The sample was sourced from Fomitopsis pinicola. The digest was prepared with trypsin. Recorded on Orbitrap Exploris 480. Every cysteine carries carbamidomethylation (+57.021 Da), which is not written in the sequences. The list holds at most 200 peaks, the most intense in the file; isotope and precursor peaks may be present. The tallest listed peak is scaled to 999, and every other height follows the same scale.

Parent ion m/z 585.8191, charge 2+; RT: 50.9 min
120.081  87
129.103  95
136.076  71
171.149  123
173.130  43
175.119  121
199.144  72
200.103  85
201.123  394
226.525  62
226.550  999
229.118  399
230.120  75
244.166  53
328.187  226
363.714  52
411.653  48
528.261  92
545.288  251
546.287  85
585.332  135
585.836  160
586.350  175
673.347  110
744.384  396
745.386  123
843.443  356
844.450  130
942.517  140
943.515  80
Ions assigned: [(175.119, "y1"), (545.288, "y4"), (673.347, "y5"), (744.384, "y6"), (843.443, "y7"), (942.517, "y8"), (229.118, "b2"), (328.187, "b3"), (528.261, "y4-NH3"), (201.123, "a2"), (171.149, "internal-VV-CO"), (199.144, "internal-VV"), (200.103, "internal-AQ"), (230.120, "b2 isotope"), (546.287, "y4 isotope"), (745.386, "y6 isotope"), (844.450, "y7 isotope"), (943.515, "y8 isotope")]
Peptide call: DIVVAQPCLR
Confidence: very strong, 99%
PTMs: only the fixed ones
Elemental formula: C50H87N15O15S
Monoisotopic mass: 1169.6227 Da
Mass error: +0.8 ppm
Explained intensity: 62%
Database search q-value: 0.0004
Order not shown by the fragments: D1-I2, P7-L9